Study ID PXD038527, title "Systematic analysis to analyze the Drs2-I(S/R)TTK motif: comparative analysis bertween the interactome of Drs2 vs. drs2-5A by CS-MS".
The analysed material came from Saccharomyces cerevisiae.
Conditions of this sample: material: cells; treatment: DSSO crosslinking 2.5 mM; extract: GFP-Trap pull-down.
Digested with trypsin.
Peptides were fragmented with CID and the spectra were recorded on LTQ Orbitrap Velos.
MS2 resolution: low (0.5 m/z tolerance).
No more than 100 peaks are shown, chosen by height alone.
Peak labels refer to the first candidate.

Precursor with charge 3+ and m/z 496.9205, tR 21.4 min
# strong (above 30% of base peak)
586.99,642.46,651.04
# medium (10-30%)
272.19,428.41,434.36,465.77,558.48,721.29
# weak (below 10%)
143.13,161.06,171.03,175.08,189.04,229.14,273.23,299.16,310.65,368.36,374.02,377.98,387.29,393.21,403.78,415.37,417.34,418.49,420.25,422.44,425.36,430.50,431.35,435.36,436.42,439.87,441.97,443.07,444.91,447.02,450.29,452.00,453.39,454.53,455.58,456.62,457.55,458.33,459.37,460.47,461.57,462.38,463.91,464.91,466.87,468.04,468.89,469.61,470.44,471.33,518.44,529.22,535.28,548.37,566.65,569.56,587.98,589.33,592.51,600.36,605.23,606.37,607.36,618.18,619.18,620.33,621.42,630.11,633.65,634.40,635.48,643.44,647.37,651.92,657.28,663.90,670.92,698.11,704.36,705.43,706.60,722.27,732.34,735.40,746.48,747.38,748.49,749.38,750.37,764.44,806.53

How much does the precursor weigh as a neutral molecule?
The calculation (m/z − 1.00728) × 3 returns 1487.740 Da.

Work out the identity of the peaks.
189.04 (b2), 374.02 (b4), 403.78 (y7++), 428.41 (y12-H2O+++), 434.36 (y12+++), 468.04 (y13+++), 471.33 (b5), 558.48 (y10++), 586.99 (y11++), 620.33 (y5), 621.42 (y5 M+1), 651.04 (y12++), 735.40 (y6), 806.53 (y7)

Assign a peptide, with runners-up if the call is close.
STQGPIVADKNC(+57.02)AK
Confidence in the match: very strong

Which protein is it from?
Proteasome subunit beta type-2 (PUP1, P25043), residues 49 to 62.